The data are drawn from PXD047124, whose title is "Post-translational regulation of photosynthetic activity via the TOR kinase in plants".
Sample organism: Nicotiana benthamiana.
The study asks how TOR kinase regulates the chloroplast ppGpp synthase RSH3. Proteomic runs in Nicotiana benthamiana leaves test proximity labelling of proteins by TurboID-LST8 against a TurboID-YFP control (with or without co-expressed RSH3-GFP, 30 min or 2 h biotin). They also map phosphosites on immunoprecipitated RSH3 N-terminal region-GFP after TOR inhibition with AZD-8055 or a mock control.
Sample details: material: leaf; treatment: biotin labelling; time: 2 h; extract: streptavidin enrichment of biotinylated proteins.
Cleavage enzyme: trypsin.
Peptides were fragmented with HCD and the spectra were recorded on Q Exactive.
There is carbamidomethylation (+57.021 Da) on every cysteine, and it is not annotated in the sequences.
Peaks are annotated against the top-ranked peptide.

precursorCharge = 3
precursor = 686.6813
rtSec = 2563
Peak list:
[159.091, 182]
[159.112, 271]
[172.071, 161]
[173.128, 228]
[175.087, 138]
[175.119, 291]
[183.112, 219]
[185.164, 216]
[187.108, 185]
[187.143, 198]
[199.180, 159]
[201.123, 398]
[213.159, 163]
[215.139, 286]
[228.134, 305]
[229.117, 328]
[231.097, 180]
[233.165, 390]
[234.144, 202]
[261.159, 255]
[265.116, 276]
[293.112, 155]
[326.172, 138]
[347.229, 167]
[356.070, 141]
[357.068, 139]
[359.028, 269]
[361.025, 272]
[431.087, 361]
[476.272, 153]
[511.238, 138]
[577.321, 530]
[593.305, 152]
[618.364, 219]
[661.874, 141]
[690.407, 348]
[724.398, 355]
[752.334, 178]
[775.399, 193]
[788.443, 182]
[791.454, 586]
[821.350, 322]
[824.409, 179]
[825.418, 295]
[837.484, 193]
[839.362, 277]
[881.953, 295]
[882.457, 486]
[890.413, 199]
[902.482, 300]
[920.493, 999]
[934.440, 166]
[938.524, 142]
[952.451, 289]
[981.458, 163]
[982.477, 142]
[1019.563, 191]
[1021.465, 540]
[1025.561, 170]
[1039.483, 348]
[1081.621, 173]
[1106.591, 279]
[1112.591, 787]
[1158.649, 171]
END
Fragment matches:
234.144	y2
347.229	y3
476.272	y4
577.321	y5
690.407	y6
791.454	y7
920.493	y8
1019.563	y9
1106.591	y10
172.071	b2
752.334	b8
839.362	b9
952.451	b10
1039.483	b11
902.482	y8-H2O
821.350	b9-H2O
934.440	b10-H2O
1021.465	b11-H2O
511.238	b11-H2O++
Sequences that fit:
  GNAGSHDLSLSVETLTELSK (0.99)
Modified residues: none; Theoretical neutral mass: 2057.0277 Da; From protein: D-glycerate 3-kinase, chloroplastic (LOC104239031, A0A1U7XQG9); Location: 269-288; Measured neutral mass: 2057.022 Da